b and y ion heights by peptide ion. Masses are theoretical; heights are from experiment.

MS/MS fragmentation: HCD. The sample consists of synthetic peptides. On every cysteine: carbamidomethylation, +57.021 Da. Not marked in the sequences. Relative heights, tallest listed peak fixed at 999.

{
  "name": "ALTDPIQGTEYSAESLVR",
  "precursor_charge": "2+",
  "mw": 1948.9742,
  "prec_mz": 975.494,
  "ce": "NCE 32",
  "peakList": [[1211.590, 999, "y11"], [1339.649, 539, "y12"], [185.128, 390, "b2"], [1549.786, 370, "y14"], [924.479, 320, "y8"], [761.415, 270, "y7"], [775.396, 250, "y14++"], [1053.521, 210, "y9"], [474.303, 200, "y4"], [1154.569, 200, "y10"], [175.119, 160, "y1"], [401.203, 160, "b4"], [498.256, 140, "b5"], [674.383, 110, "y6"], [1452.733, 110, "y13"], [611.340, 90, "b6"], [286.176, 70, "b3"], [603.346, 70, "y5"], [739.398, 60, "b7"], [274.187, 50, "y2"], [1664.813, 50, "y15"], [670.328, 40, "y12++"], [387.271, 30, "y3"], [796.420, 20, "b8"], [897.468, 20, "b9"], [1765.860, 20, "y16"]]
}

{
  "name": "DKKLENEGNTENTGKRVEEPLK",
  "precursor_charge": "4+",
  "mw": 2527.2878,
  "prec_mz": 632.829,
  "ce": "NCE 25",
  "peakList": [[750.904, 999, "y13++"], [700.381, 833, "y12++"], [836.437, 833, "y15++"], [762.396, 749, "y20+++"], [807.926, 583, "y14++"], [635.859, 527, "y11++"], [794.735, 389, "b21+++"], [147.113, 333, "y1"], [429.222, 305, "b7++"], [514.754, 305, "b9++"], [719.698, 278, "y19+++"], [357.250, 250, "y3"], [500.939, 250, "y13+++"], [557.960, 250, "y15+++"], [900.958, 250, "y16++"], [457.733, 222, "b8++"], [724.689, 222, "b19+++"], [614.351, 194, "b5"], [244.129, 166, "b2"], [682.003, 166, "y18+++"], [757.040, 166, "b20+++"], [538.953, 139, "y14+++"], [565.278, 139, "b10++"], [600.974, 139, "y16+++"], [681.675, 139, "b18+++"], [364.701, 83, "b6++"], [372.224, 83, "b3"], [424.242, 83, "y11+++"], [486.292, 83, "y4"], [629.799, 83, "b11++"], [638.989, 83, "y17+++"], [914.458, 83, "b8"]]
}

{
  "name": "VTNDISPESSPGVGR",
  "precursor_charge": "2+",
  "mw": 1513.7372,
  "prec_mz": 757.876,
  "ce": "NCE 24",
  "peakList": [[972.474, 999, "y10"], [885.442, 959, "y9"], [430.193, 330, "b4"], [543.277, 270, "b5"], [485.283, 190, "y5"], [630.309, 170, "b6"], [1085.559, 130, "y11"], [232.140, 80, "y2"], [201.123, 70, "b2"], [657.818, 70, "y13++"], [659.347, 70, "y7"], [572.315, 60, "y6"], [1200.585, 60, "y12"], [1314.628, 50, "y13"], [315.166, 40, "b3"], [1030.469, 40, "b10"], [443.225, 30, "y9++"], [708.342, 30, "y14++"], [1283.611, 30, "b13"], [788.390, 20, "y8"], [856.405, 20, "b8"], [943.437, 20, "b9"], [486.741, 10, "y10++"]]
}

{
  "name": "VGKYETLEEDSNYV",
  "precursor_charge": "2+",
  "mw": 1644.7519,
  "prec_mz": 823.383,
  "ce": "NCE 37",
  "peakList": [[281.150, 999, "y2"], [448.255, 689, "b4"], [577.298, 669, "b5"], [791.430, 569, "b7"], [678.346, 460, "b6"], [285.192, 420, "b3"], [920.472, 300, "b8"], [1365.617, 240, "b12"], [1164.542, 220, "b10"], [118.086, 160, "y1"], [396.219, 160, "b7++"], [1049.515, 160, "b9"], [157.097, 100, "b2"], [525.261, 90, "b9++"], [460.740, 80, "b8++"], [1251.574, 80, "b11"]]
}

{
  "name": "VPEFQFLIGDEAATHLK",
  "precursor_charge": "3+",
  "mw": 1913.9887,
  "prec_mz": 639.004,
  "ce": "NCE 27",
  "peakList": [[941.469, 999, "y9"], [861.451, 649, "b7"], [748.366, 562, "b6"], [640.378, 399, "y6"], [471.238, 325, "y9++"], [569.341, 312, "y5"], [908.467, 275, "y16++"], [1054.553, 275, "y10"], [884.447, 262, "y8"], [527.780, 250, "y10++"], [601.298, 187, "b5"], [769.420, 187, "y7"], [498.303, 175, "y4"], [859.941, 150, "y15++"], [974.535, 150, "b8"], [795.420, 100, "y14++"], [442.727, 87, "y8++"], [197.128, 75, "b2"], [260.197, 75, "y2"], [1146.583, 75, "b10"], [147.113, 62, "y1"], [397.256, 62, "y3"], [320.692, 50, "y6++"], [385.214, 50, "y7++"], [657.856, 50, "y12++"], [884.949, 50, "b16++"], [326.171, 37, "b3"], [584.322, 37, "y11++"], [721.886, 37, "y13++"], [1167.637, 37, "y11"], [473.239, 25, "b4"], [828.407, 25, "b15++"], [1031.556, 25, "b9"], [1275.626, 25, "b11"], [285.174, 12, "y5++"]]
}

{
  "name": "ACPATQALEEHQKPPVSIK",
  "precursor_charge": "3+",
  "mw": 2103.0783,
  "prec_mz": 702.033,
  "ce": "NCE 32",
  "peakList": [[937.013, 999, "y17++"], [640.403, 649, "y6"], [232.075, 400, "b2"], [852.968, 310, "y15++"], [888.486, 220, "y16++"], [347.229, 150, "y3"], [768.498, 140, "y7"], [738.414, 130, "y13++"], [702.896, 100, "y12++"], [147.113, 80, "y1"], [1033.615, 80, "y9"], [1291.700, 80, "y11"], [543.350, 70, "y5"], [517.311, 60, "y9++"], [646.354, 60, "y11++"], [802.444, 60, "y14++"], [896.556, 60, "y8"], [1162.658, 60, "y10"], [1404.785, 50, "y12"], [260.197, 40, "y2"], [581.833, 40, "y10++"], [329.128, 30, "b3"], [1475.822, 30, "y13"]]
}

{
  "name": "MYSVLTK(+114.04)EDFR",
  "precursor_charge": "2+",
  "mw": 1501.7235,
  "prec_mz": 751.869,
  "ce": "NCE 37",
  "peakList": [[322.187, 999, "y2"], [1022.527, 759, "y7"], [909.442, 699, "y6"], [1208.627, 589, "y9"], [295.111, 310, "b2"], [382.143, 270, "b3"], [808.395, 270, "y5"], [175.119, 210, "y1"], [1121.595, 210, "y8"], [566.257, 110, "y4"], [437.214, 100, "y3"], [1371.690, 80, "y10"], [455.225, 60, "y6++"]]
}

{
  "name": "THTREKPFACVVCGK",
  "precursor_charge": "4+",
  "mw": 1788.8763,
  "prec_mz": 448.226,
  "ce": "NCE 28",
  "peakList": [[463.233, 999, "y4"], [364.165, 699, "y3"], [614.798, 519, "b10++"], [562.302, 470, "y5"], [410.201, 250, "b10+++"], [239.114, 220, "b2"], [534.783, 220, "b9++"], [664.332, 210, "b11++"], [204.134, 190, "y2"], [517.931, 190, "y13+++"], [722.332, 180, "y6"], [563.617, 170, "y14+++"], [361.670, 100, "y6++"], [232.120, 90, "y4++"], [499.264, 90, "b8++"], [147.113, 70, "y1"], [356.858, 60, "b9+++"], [443.224, 50, "b11+++"], [281.655, 40, "y5++"], [753.400, 30, "b6"], [793.370, 30, "y7"], [425.730, 20, "b7++"], [476.247, 20, "b12+++"], [496.263, 20, "b4"], [583.296, 20, "y10++"], [625.305, 20, "b5"], [713.867, 20, "b12++"], [340.162, 10, "b3"]]
}

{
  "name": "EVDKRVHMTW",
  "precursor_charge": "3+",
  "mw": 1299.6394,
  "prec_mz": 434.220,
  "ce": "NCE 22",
  "peakList": [[548.782, 999, "b9++"], [205.097, 779, "y1"], [306.145, 250, "y2"], [498.258, 250, "b8++"], [479.258, 220, "y7++"], [536.771, 176, "y8++"], [432.738, 103, "b7++"], [586.306, 103, "y9++"], [437.185, 29, "y3"], [344.145, 15, "b3"]]
}

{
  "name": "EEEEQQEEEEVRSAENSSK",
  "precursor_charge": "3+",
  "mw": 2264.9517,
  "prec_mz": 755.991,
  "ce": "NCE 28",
  "peakList": [[747.339, 999, "y13++"], [811.369, 879, "y14++"], [875.398, 500, "y15++"], [1004.440, 500, "y17++"], [682.818, 490, "y12++"], [939.919, 450, "y16++"], [259.092, 240, "b2"], [618.297, 230, "y11++"], [553.775, 110, "y10++"], [439.720, 90, "y8++"], [489.254, 80, "y9++"], [722.332, 50, "y7"], [147.113, 30, "y1"]]
}

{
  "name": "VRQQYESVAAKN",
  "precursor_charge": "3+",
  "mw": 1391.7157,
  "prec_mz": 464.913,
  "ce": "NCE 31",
  "peakList": [[512.294, 999, "b4"], [403.230, 919, "y4"], [589.330, 579, "y6"], [261.156, 470, "y2"], [675.357, 430, "b5"], [332.193, 330, "y3"], [804.400, 240, "b6"], [502.298, 230, "y5"], [891.432, 220, "b7"], [133.061, 140, "y1"], [384.235, 140, "b3"], [718.373, 140, "y7"], [256.651, 110, "b4++"], [256.177, 100, "b2"], [338.182, 100, "b5++"], [446.220, 70, "b7++"], [402.704, 60, "b6++"], [251.653, 50, "y5++"], [531.272, 50, "b9++"], [202.119, 30, "y4++"], [441.222, 30, "y8++"], [495.754, 20, "b8++"], [881.436, 20, "y8"], [990.500, 20, "b8"], [192.621, 10, "b3++"], [630.838, 10, "b11++"]]
}

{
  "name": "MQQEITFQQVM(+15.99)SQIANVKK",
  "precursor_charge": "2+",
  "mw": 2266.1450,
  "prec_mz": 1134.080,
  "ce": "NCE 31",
  "peakList": [[517.208, 999, "b4"], [260.106, 607, "b2"], [559.356, 500, "y5"], [275.208, 419, "y2"], [388.165, 419, "b3"], [1034.566, 405, "y9"], [630.292, 378, "b5"], [1637.868, 378, "y14"], [1261.693, 324, "y11"], [1536.820, 297, "y13"], [887.531, 216, "y8"], [488.319, 189, "y4"], [1389.752, 162, "y12"], [672.440, 149, "y6"], [731.339, 149, "b6"], [147.113, 135, "y1"], [1004.530, 135, "y17++"], [1006.466, 135, "b8"], [819.438, 122, "y14++"]]
}

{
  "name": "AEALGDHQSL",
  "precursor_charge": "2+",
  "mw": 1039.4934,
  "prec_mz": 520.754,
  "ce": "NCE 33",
  "peakList": [[201.087, 999, "b2"], [272.124, 500, "b3"], [656.300, 480, "y6"], [840.421, 450, "y8"], [769.384, 260, "y7"], [484.251, 140, "y4"], [132.102, 50, "y1"], [110.071, 40, "immonium H"], [219.134, 40, "y2"], [385.196, 40, "y7++"], [599.278, 40, "y5"], [347.193, 30, "y3"], [909.406, 20, "b9"], [969.464, 20, "y9"], [694.315, 10, "b7"]]
}

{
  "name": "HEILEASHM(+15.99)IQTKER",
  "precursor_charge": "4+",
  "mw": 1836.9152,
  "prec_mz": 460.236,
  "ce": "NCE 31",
  "peakList": [[380.193, 999, "b3"], [267.109, 869, "b2"], [493.277, 859, "b4"], [622.320, 789, "b5"], [533.304, 659, "y4"], [529.774, 589, "y8++"], [608.809, 450, "y10++"], [304.162, 440, "y2"], [573.290, 440, "y9++"], [432.257, 400, "y3"], [532.745, 360, "b9++"], [673.330, 350, "y11++"], [693.357, 320, "b6"], [661.363, 310, "y5"], [175.119, 290, "y1"], [774.447, 280, "y6"], [353.519, 260, "y8+++"], [461.245, 220, "y7++"], [382.529, 210, "y9+++"], [921.482, 190, "y7"], [729.872, 180, "y12++"], [406.208, 170, "y10+++"], [459.227, 170, "b8++"], [780.389, 140, "b7"], [387.727, 110, "y6++"], [589.287, 110, "b10++"], [486.917, 80, "y12+++"], [267.156, 70, "y4++"], [216.632, 30, "y3++"], [311.663, 30, "b5++"], [449.222, 30, "y11+++"]]
}